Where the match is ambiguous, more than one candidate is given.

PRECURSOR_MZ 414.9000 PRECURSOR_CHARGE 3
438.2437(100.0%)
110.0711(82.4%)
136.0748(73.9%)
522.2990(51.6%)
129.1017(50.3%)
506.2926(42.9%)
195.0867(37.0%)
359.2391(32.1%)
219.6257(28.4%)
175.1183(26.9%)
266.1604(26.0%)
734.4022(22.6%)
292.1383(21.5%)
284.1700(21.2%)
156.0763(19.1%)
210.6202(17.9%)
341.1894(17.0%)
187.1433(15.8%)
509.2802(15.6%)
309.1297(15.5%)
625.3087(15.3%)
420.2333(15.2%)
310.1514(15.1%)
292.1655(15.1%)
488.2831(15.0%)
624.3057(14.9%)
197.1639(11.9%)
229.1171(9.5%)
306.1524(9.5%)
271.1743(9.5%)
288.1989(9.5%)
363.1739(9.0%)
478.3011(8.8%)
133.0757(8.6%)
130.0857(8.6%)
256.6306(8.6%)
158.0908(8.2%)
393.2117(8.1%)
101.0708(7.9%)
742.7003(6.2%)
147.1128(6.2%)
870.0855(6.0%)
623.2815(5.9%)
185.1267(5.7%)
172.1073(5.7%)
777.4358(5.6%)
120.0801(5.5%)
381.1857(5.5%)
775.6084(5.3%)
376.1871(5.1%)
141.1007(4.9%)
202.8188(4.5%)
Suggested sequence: KYTILDAPGHK
Assignment confidence: 0.99
Modified residues: none
Calculated monoisotopic mass: 1241.6768 Da
Share of listed intensity explained: 66%
Bond coverage: 9 of 10
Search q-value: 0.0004
From protein: Elongation factor 1 alpha-like protein (DASC09_038020, A0AAV5QNT6)
Location: 346-356
Precursor neutral mass: 1241.678 Da
Order taken from the database: K1-Y2
Peak identities: 438.2437: y4; 110.0711: imm H; 136.0748: imm Y; 129.1017: y1-H2O; 506.2926: b4; 195.0867: GH internal; 219.6257: y4 2+; 266.1604: y2-H2O; 734.4022: b6; 292.1383: PGH internal; 284.1700: y2; 341.1894: y3; 509.2802: y5; 420.2333: y4-H2O; 292.1655: b2; 488.2831: b4-H2O; 624.3057: y6; 229.1171: LD internal; 363.1739: APGH internal; 478.3011: a4; 130.0857: y1-NH3; 393.2117: b3; 147.1128: y1; 376.1871: b3-NH3

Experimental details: The material is from Saccharomycopsis capsularis. Conditions of this sample: strain: NRRL Y-17639; genotype: tRNA-Leu(CAG) deletion; material: cells; treatment: sporulation condition; medium: YM agar; time: 24 days at 25 °C. The peptides result from digestion with trypsin. The data come from Q Exactive. Fragment peaks have been charge-reduced to 1+ wherever their charge could be determined.